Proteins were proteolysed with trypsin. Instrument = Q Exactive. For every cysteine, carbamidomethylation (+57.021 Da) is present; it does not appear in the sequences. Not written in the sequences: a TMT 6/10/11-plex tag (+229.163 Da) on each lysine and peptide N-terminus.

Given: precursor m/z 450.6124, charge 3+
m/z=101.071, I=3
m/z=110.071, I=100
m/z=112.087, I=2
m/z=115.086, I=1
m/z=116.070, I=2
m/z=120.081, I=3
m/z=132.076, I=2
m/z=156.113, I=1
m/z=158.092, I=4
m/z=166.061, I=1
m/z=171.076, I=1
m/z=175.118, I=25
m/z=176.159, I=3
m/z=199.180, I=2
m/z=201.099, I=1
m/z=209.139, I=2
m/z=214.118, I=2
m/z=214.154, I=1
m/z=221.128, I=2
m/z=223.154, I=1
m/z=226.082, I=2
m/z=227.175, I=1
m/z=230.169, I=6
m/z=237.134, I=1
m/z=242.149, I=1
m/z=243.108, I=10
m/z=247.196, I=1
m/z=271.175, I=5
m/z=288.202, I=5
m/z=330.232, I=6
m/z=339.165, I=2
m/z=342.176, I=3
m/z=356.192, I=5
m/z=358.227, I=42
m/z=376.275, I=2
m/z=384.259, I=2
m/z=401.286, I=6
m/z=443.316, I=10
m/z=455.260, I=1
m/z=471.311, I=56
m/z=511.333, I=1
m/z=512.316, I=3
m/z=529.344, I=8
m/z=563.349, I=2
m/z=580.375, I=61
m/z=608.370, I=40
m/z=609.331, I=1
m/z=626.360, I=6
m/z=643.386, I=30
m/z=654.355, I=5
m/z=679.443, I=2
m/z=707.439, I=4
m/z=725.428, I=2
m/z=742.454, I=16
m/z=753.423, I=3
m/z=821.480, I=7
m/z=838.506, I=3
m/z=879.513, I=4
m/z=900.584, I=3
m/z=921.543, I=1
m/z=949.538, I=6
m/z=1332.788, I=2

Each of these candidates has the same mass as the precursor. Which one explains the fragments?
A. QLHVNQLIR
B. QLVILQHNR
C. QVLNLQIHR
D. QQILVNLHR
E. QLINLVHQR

QLHVNQLIR, option A. b and y ion matches: 13 for A, 4 for B, 2 for C, 2 for D and 4 for E.

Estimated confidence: 99%
Assignments: 175.118 y1; 288.202 y2; 401.286 y3; 529.344 y4; 643.386 y5; 742.454 y6; 879.513 y7; 358.227 b1; 471.311 b2; 608.370 b3; 707.439 b4; 821.480 b5; 949.538 b6; 158.092 y1-NH3; 271.175 y2-NH3; 384.259 y3-NH3; 511.333 y4-H2O; 512.316 y4-NH3; 626.360 y5-NH3; 725.428 y6-NH3; 330.232 a1; 443.316 a2; 580.375 a3; 679.443 a4; 921.543 a6; 199.180 LI-CO internal; 209.139 HV-CO internal; 214.118 VN internal; 214.154 QL-CO internal; 227.175 LI internal; 237.134 HV internal; 242.149 QL internal; 243.108 NQ internal; 342.176 VNQ internal; 356.192 NQL internal; 455.260 VNQL internal; 101.071 Q immonium; 110.071 H immonium; 112.087 R-NH3 immonium; 230.169 whole tag